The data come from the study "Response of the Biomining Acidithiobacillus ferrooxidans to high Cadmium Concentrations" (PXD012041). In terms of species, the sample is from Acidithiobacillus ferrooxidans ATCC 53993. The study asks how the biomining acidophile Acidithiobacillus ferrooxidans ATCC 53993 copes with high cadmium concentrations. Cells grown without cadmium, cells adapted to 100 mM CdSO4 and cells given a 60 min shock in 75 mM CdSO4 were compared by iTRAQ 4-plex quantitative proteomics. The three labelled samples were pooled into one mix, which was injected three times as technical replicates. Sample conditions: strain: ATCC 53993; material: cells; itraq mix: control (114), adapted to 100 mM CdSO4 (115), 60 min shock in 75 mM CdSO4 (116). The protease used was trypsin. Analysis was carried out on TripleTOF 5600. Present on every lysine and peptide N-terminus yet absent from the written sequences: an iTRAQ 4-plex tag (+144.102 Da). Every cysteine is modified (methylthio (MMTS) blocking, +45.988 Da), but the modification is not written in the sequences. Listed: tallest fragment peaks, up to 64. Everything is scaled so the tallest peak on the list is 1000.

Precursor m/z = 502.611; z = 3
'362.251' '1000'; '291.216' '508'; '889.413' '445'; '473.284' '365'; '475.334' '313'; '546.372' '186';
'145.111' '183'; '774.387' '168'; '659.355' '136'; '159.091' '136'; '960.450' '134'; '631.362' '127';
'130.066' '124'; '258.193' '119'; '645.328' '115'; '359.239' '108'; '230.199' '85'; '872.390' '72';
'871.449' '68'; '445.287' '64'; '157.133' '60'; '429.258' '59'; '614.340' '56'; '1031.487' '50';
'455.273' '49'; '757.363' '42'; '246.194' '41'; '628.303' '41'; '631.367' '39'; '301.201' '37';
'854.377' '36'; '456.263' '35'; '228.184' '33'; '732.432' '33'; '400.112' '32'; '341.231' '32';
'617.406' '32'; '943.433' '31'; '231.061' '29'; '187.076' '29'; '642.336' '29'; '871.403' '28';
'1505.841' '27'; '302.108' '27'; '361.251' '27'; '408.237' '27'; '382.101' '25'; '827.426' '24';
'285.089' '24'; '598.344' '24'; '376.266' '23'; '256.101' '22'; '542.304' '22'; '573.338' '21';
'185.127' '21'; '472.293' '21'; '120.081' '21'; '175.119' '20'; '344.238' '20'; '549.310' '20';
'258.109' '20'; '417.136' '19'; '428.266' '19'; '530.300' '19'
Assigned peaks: 291.216: y1 +K; 362.251: y2 +A; 475.334: y3 +I; 546.372: y4 +A; 617.406: y5 +A; 732.432: y6 +D; 258.193: b1 +I; 359.239: b2 +T; 473.284: b3 +N; 659.355: b4 +W; 774.387: b5 +D; 889.413: b6 +D; 960.450: b7 +A; 1031.487: b8 +A; 344.238: y2-H2O; 341.231: b2-H2O; 455.273: b3-H2O; 642.336: b4-NH3; 757.363: b5-NH3; 871.403: b6-H2O; 872.390: b6-NH3; 943.433: b7-NH3; 230.199: a1; 445.287: a3; 631.367: a4; 157.133: internal-AI-CO; 185.127: internal-AI; 231.061: internal-DD; 258.109: internal-DAA; 417.136: internal-WDD; 159.091: Imm-W; 145.111: intact tag
ID: ITNWDDAAIAK
Est. probability: 99%
PTMs: only the fixed ones | Molecular formula: C62[13C]6H108N16[15N]2O20 | Monoisotopic mass: 1504.8129 Da | Explained intensity: 79% | Bonds covered: 10 of 10 | Order not shown by the fragments: none